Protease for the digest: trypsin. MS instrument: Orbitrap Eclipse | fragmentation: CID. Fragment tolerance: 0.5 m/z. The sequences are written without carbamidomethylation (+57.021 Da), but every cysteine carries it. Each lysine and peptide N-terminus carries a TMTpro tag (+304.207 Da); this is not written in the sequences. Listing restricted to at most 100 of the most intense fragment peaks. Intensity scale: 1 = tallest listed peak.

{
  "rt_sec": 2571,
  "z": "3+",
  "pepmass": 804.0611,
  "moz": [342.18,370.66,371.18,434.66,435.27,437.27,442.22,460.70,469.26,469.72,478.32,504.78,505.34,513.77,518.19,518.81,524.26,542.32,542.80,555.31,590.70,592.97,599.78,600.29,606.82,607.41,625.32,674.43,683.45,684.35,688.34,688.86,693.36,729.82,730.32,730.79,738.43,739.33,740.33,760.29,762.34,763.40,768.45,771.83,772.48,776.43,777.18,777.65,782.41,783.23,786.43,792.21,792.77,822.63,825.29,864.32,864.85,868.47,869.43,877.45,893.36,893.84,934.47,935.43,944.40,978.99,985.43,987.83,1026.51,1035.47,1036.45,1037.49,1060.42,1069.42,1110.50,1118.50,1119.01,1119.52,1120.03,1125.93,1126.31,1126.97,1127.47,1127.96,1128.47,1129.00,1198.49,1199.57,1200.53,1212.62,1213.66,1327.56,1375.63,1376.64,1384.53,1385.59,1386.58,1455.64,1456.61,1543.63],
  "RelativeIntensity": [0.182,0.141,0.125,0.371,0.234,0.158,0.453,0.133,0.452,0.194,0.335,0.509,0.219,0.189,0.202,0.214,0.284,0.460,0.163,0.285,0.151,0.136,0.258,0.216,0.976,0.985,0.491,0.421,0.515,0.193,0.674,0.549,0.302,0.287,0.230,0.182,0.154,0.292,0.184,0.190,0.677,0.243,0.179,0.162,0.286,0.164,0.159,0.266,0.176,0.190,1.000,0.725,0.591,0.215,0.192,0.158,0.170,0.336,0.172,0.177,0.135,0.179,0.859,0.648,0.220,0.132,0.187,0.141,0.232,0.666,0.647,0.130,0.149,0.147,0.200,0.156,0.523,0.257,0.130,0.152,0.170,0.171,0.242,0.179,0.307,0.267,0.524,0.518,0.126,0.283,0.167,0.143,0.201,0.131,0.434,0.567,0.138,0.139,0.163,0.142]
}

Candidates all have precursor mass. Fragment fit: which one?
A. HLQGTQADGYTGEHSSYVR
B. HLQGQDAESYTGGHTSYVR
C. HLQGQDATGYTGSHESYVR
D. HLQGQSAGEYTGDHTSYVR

Selected: D, HLQGQSAGEYTGDHTSYVR.

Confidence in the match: secure
Assignments: 606.82: b9^2 | 934.47: y8 | 762.34: y6 | 688.34: b10^2 | 1035.47: y9 | 935.43: y8 iso1 | 1198.49: y10 | 1119.01: b18^2 | 683.45: b3 | 625.32: y5 | 542.32: b8^2 | 442.22: b1 | 1384.53: y12 | 434.66: b5^2 | 868.47: b5 | 478.32: b6^2 | 739.33: b11^2 | 729.82: b11-18^2 | 555.31: b2 | 524.26: y4 | 1212.62: b9 | 599.78: y10^2 | 763.40: y6 iso1 | 1026.51: b7 | 944.40: b15^2 | 518.19: y9^2 | 1375.63: b10 | 684.35: b3 iso1 | 513.77: b7^2 | 985.43: y18^2 | 342.18: b3^2 | 877.45: y7 | 869.43: b5 iso1 | 864.85: y16^2 | 1213.66: b9 iso1 | 771.83: y14^2 | 437.27: y3 | 1327.56: y11 | 370.66: b4^2 | 1455.64: y13 | 893.36: b14^2 | 1376.64: b10 iso1